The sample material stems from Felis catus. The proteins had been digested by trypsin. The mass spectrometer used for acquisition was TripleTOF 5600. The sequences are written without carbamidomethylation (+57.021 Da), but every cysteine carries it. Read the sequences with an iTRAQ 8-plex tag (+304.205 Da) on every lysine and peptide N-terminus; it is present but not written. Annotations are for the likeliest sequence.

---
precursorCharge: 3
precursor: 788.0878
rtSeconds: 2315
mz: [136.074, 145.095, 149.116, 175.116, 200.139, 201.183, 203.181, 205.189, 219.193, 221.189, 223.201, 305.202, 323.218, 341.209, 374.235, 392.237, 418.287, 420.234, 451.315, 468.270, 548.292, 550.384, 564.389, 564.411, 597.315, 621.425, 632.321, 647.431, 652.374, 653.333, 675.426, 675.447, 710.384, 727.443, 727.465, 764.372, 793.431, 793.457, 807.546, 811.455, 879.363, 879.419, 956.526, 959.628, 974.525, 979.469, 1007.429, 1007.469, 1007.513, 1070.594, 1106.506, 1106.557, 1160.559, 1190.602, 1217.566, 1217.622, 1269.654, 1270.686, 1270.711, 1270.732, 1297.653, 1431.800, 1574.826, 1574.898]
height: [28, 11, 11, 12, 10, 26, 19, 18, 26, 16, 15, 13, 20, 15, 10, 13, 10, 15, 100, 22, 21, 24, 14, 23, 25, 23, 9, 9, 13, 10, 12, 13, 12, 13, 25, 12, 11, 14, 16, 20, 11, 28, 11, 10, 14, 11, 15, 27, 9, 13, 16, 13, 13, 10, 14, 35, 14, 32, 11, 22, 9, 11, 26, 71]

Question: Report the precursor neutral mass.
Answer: First m/z − 1.00728, then × 3: 2361.242 Da.

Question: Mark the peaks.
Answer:
- y1+, 451.315
- b8+, 1217.622
- imm Y, 136.074
- b2+, 597.315
- y3+, 727.465
- y2+, 564.411
- b1+, 468.270
- b4+, 811.455
- b5+, 974.525
- b7+, 1160.559
- b4-H2O+, 793.431

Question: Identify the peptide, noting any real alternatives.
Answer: YEITYADGVATM(+15.99)YIK [99%]

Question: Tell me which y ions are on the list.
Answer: y1, y2 and y3.

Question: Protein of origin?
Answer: Titin (TTN, A0ABI8A553), residues 33758 to 33772.